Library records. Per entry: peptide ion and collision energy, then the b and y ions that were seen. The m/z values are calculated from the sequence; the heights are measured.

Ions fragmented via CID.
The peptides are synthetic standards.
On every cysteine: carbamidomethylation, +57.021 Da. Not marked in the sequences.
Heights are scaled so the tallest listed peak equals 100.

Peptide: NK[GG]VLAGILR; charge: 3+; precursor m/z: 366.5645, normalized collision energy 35
144.605 ... 1 [y(2) 2+]
175.119 ... 6 [y(1)]
201.147 ... 11 [y(3) 2+]
228.632 ... 20 [b(3) 2+]
229.658 ... 25 [y(4) 2+]
265.176 ... 45 [y(5) 2+]
285.174 ... 49 [b(4) 2+]
288.203 ... 64 [y(2)]
320.692 ... 57 [b(5) 2+]
321.719 ... 32 [y(6) 2+]
349.203 ... 26 [b(6) 2+]
357.188 ... 65 [b(2)]
371.253 ... 3 [y(7) 2+]
401.287 ... 19 [y(3)]
405.745 ... 20 [b(7) 2+]
456.257 ... 24 [b(3)]
458.309 ... 100 [y(4)]
462.287 ... 5 [b(8) 2+]
492.322 ... 31 [y(8) 2+]
529.346 ... 74 [y(5)]
569.341 ... 22 [b(4)]
640.378 ... 17 [b(5)]
642.430 ... 22 [y(6)]
697.399 ... 10 [b(6)]
810.483 ... 1 [b(7)]

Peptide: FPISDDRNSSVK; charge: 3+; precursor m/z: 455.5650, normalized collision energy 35
245.128 ... 7 [b(2)]
246.181 ... 1 [y(2)]
345.698 ... 7 [y(6) 2+]
358.213 ... 2 [b(3)]
403.212 ... 82 [y(7) 2+]
504.241 ... 25 [y(9) 2+]
560.271 ... 100 [b(5)]
609.310 ... 55 [y(11) 2+]
609.791 ... 34 [b(11) 2+]

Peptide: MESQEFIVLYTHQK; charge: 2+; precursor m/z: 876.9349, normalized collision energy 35
261.090 ... 8 [b(2)]
275.171 ... 5 [y(2)]
412.230 ... 20 [y(3)]
444.751 ... 8 [y(7) 2+]
476.181 ... 2 [b(4)]
501.293 ... 10 [y(8) 2+]
513.278 ... 32 [y(4)]
574.827 ... 5 [y(9) 2+]
605.224 ... 12 [b(5)]
639.348 ... 10 [y(10) 2+]
676.341 ... 52 [y(5)]
703.377 ... 25 [y(11) 2+]
739.853 ... 8 [b(12) 2+]
746.893 ... 52 [y(12) 2+]
752.292 ... 18 [b(6)]
789.425 ... 100 [y(6)]
803.882 ... 15 [b(13) 2+]
811.415 ... 35 [y(13) 2+]
865.376 ... 15 [b(7)]
888.494 ... 52 [y(7)]
964.444 ... 35 [b(8)]
1001.578 ... 50 [y(8)]
1077.529 ... 15 [b(9)]
1148.646 ... 43 [y(9)]
1240.592 ... 15 [b(10)]
1277.689 ... 22 [y(10)]
1341.640 ... 2 [b(11)]
1478.698 ... 8 [b(12)]
1492.779 ... 5 [y(12)]
1606.757 ... 10 [b(13)]

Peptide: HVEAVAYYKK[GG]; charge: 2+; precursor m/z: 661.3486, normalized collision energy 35
237.135 ... 28 [b(2)]
261.156 ... 2 [y(1)]
366.177 ... 4 [b(3)]
389.251 ... 9 [y(2)]
437.214 ... 14 [b(4)]
531.274 ... 2 [b(9) 2+]
536.283 ... 29 [b(5)]
543.285 ... 1 [y(8) 2+]
552.314 ... 20 [y(3)]
592.819 ... 6 [y(9) 2+]
607.320 ... 23 [b(6)]
715.377 ... 22 [y(4)]
770.383 ... 18 [b(7)]
786.414 ... 48 [y(5)]
885.483 ... 15 [y(6)]
933.446 ... 14 [b(8)]
956.520 ... 24 [y(7)]
1061.542 ... 3 [b(9)]
1085.563 ... 100 [y(8)]
1184.631 ... 18 [y(9)]

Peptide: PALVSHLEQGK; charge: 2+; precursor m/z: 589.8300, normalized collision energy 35
169.097 ... 6 [b(2)]
204.134 ... 5 [y(2)]
282.181 ... 33 [b(3)]
332.193 ... 9 [y(3)]
381.250 ... 14 [b(4)]
399.709 ... 7 [y(7) 2+]
449.243 ... 5 [y(8) 2+]
461.235 ... 14 [y(4)]
468.282 ... 11 [b(5)]
488.267 ... 5 [b(9) 2+]
505.785 ... 49 [y(9) 2+]
541.304 ... 25 [y(10) 2+]
574.320 ... 17 [y(5)]
605.341 ... 7 [b(6)]
711.378 ... 28 [y(6)]
718.425 ... 14 [b(7)]
798.410 ... 100 [y(7)]
847.467 ... 23 [b(8)]
897.479 ... 44 [y(8)]
975.526 ... 13 [b(9)]
1010.563 ... 23 [y(9)]
1032.547 ... 8 [b(10)]
1081.600 ... 3 [y(10)]

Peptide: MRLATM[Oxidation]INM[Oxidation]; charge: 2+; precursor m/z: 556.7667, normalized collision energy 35
166.053 ... 9 [y(1)]
280.096 ... 39 [y(2)]
288.149 ... 15 [b(2)]
360.680 ... 4 [b(6) 2+]
393.180 ... 22 [y(3)]
401.233 ... 9 [b(3)]
417.222 ... 6 [b(7) 2+]
472.270 ... 37 [b(4)]
474.244 ... 61 [b(8) 2+]
491.246 ... 15 [y(8) 2+]
540.216 ... 35 [y(4)]
573.318 ... 24 [b(5)]
641.263 ... 26 [y(5)]
712.300 ... 9 [y(6)]
720.353 ... 46 [b(6)]
825.384 ... 24 [y(7)]
833.437 ... 100 [b(7)]
947.480 ... 65 [b(8)]

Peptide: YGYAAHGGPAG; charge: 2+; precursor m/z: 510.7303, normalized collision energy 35
221.092 ... 15 [b(2)]
244.129 ... 13 [y(3)]
283.638 ... 4 [y(7) 2+]
301.151 ... 3 [y(4)]
332.148 ... 2 [b(6) 2+]
358.172 ... 8 [y(5)]
360.659 ... 2 [b(7) 2+]
384.155 ... 25 [b(3)]
400.688 ... 35 [y(9) 2+]
429.199 ... 5 [y(10) 2+]
437.696 ... 39 [b(9) 2+]
455.193 ... 14 [b(4)]
473.214 ... 100 [b(10) 2+]
495.231 ... 24 [y(6)]
526.230 ... 5 [b(5)]
566.268 ... 40 [y(7)]
637.305 ... 61 [y(8)]
663.289 ... 20 [b(6)]
720.310 ... 16 [b(7)]
777.331 ... 23 [b(8)]
800.369 ... 40 [y(9)]
857.390 ... 23 [y(10)]
874.384 ... 3 [b(9)]

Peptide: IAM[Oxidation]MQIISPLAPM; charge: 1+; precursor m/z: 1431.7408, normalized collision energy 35
591.263 ... 1 [b(5)]
615.317 ... 4 [y(6)]
704.347 ... 4 [b(6)]
817.431 ... 8 [b(7)]
904.463 ... 8 [b(8)]
1001.516 ... 3 [b(9)]
1114.600 ... 12 [b(10)]
1185.637 ... 100 [b(11)]
1282.690 ... 2 [b(12)]

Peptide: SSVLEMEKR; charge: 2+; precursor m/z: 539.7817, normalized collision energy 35
175.071 ... 12 [b(2)]
274.140 ... 16 [b(3)]
282.152 ... 2 [y(4) 2+]
303.214 ... 25 [y(2)]
346.673 ... 3 [y(5) 2+]
387.224 ... 8 [b(4)]
403.215 ... 43 [y(6) 2+]
432.257 ... 19 [y(3)]
452.750 ... 63 [y(7) 2+]
496.266 ... 22 [y(8) 2+]
516.266 ... 9 [b(5)]
563.297 ... 62 [y(4)]
647.307 ... 4 [b(6)]
692.340 ... 100 [y(5)]
776.349 ... 5 [b(7)]
805.424 ... 80 [y(6)]
904.444 ... 12 [b(8)]

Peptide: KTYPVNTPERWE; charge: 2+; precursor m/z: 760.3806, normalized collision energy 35
230.150 ... 1 [b(2)]
334.140 ... 2 [y(2)]
393.213 ... 7 [b(3)]
490.266 ... 13 [b(4)]
564.278 ... 20 [y(9) 2+]
589.334 ... 4 [b(5)]
593.814 ... 7 [b(10) 2+]
619.283 ... 2 [y(4)]
645.809 ... 38 [y(10) 2+]
686.854 ... 24 [b(11) 2+]
696.333 ... 11 [y(11) 2+]
703.377 ... 3 [b(6)]
716.336 ... 36 [y(5)]
804.425 ... 4 [b(7)]
817.384 ... 16 [y(6)]
931.427 ... 21 [y(7)]
1030.495 ... 14 [y(8)]
1127.548 ... 100 [y(9)]
1186.621 ... 2 [b(10)]
1290.611 ... 24 [y(10)]
1391.659 ... 20 [y(11)]

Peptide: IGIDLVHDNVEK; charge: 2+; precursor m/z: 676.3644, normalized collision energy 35
276.155 ... 5 [y(2)]
284.197 ... 1 [b(3)]
371.180 ... 6 [y(6) 2+]
375.224 ... 3 [y(3)]
399.224 ... 24 [b(4)]
477.256 ... 6 [y(8) 2+]
489.267 ... 22 [y(4)]
512.308 ... 8 [b(5)]
534.770 ... 27 [y(9) 2+]
538.790 ... 1 [b(10) 2+]
591.312 ... 23 [y(10) 2+]
603.312 ... 2 [b(11) 2+]
604.294 ... 29 [y(5)]
611.376 ... 12 [b(6)]
619.822 ... 48 [y(11) 2+]
741.353 ... 100 [y(6)]
748.435 ... 18 [b(7)]
840.421 ... 57 [y(7)]
863.462 ... 20 [b(8)]
953.505 ... 30 [y(8)]
977.505 ... 6 [b(9)]
1068.532 ... 25 [y(9)]
1076.573 ... 19 [b(10)]
1181.616 ... 1 [y(10)]
1205.616 ... 27 [b(11)]
1238.638 ... 2 [y(11)]

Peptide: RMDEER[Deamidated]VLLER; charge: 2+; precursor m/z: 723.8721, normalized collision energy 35
288.149 ... 9 [b(2)]
304.162 ... 3 [y(2)]
331.134 ... 3 [b(5) 2+]
403.176 ... 100 [b(3)]
409.677 ... 2 [b(6) 2+]
417.246 ... 7 [y(3)]
515.753 ... 4 [b(8) 2+]
522.788 ... 3 [y(8) 2+]
530.330 ... 15 [y(4)]
532.218 ... 22 [b(4)]
572.295 ... 4 [b(9) 2+]
629.398 ... 48 [y(5)]
636.816 ... 1 [b(10) 2+]
645.822 ... 2 [y(10) 2+]
661.261 ... 31 [b(5)]
786.483 ... 12 [y(6)]
818.346 ... 5 [b(6)]
915.526 ... 17 [y(7)]
917.415 ... 10 [b(7)]
1030.499 ... 8 [b(8)]
1044.568 ... 46 [y(8)]
1143.583 ... 7 [b(9)]
1159.595 ... 5 [y(9)]
1272.625 ... 35 [b(10)]
1290.636 ... 6 [y(10)]

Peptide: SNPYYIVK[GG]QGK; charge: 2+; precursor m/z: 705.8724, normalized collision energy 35
299.135 ... 1 [b(3)]
332.193 ... 3 [y(3)]
462.198 ... 2 [b(4)]
574.331 ... 12 [y(4)]
605.335 ... 100 [y(9) 2+]
625.262 ... 4 [b(5)]
662.356 ... 1 [y(10) 2+]
673.399 ... 16 [y(5)]
738.346 ... 4 [b(6)]
786.483 ... 13 [y(6)]
837.414 ... 4 [b(7)]
949.547 ... 10 [y(7)]
1079.552 ... 4 [b(8)]
1112.610 ... 2 [y(8)]
1207.611 ... 2 [b(9)]
1209.663 ... 5 [y(9)]
1264.632 ... 2 [b(10)]

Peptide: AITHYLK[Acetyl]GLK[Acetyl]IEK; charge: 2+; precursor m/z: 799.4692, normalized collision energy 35
276.155 ... 12 [y(2)]
286.176 ... 5 [b(3)]
350.195 ... 3 [b(6) 2+]
389.239 ... 7 [y(3)]
423.235 ... 6 [b(4)]
435.248 ... 3 [b(7) 2+]
450.282 ... 2 [y(7) 2+]
463.758 ... 11 [b(8) 2+]
506.824 ... 4 [y(8) 2+]
520.300 ... 2 [b(9) 2+]
559.345 ... 30 [y(4)]
586.298 ... 39 [b(5)]
588.355 ... 5 [y(9) 2+]
605.353 ... 10 [b(10) 2+]
656.885 ... 57 [y(10) 2+]
672.429 ... 10 [y(5)]
699.382 ... 23 [b(6)]
707.409 ... 100 [y(11) 2+]
726.417 ... 16 [b(12) 2+]
729.451 ... 81 [y(6)]
763.951 ... 21 [y(12) 2+]
869.488 ... 42 [b(7)]
899.556 ... 51 [y(7)]
926.509 ... 14 [b(8)]
1012.640 ... 61 [y(8)]
1039.594 ... 32 [b(9)]
1175.703 ... 71 [y(9)]
1209.699 ... 24 [b(10)]
1312.762 ... 4 [y(10)]
1322.783 ... 15 [b(11)]
1413.810 ... 2 [y(11)]
1451.826 ... 19 [b(12)]